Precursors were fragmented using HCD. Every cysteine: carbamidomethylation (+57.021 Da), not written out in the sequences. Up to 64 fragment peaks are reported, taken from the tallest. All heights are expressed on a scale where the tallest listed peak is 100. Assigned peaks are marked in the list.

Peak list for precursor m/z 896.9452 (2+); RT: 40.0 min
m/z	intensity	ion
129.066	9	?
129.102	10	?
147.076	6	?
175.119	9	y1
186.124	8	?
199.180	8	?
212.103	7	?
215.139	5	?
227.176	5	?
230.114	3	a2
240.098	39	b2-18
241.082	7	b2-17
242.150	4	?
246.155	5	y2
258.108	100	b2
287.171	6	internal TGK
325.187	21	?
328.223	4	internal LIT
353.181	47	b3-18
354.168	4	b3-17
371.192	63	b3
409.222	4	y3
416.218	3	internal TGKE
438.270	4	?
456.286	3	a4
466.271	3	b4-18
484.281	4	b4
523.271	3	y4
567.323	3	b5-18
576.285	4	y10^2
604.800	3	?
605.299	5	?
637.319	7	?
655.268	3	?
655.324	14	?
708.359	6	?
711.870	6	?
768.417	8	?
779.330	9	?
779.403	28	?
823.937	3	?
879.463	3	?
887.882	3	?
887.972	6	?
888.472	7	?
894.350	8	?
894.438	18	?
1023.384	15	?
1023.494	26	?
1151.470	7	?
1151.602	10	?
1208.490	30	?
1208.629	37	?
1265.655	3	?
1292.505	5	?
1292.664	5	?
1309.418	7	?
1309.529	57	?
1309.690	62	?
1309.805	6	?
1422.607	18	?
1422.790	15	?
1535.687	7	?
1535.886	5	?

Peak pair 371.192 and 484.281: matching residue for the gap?
The residue mass of leucine or isoleucine (L/I) is 113.084, which matches the gap of 113.089.

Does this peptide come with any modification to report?
No reportable modification.

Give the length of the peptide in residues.
16 residues.

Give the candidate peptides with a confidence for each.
{"EQLITGKEDAANNYAR": "secure"}

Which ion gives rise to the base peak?
Ion: b2. m/z: 258.108. Corresponds to the first 2 residues (EQ), charge 1+.

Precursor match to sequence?
The calculated m/z is 896.9448, so the error is +0.4 ppm.

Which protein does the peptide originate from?
Tubulin alpha-1A chain (TUBA1A, Q71U36), residues 90 to 105 (not unique: other genes encoding it, 6).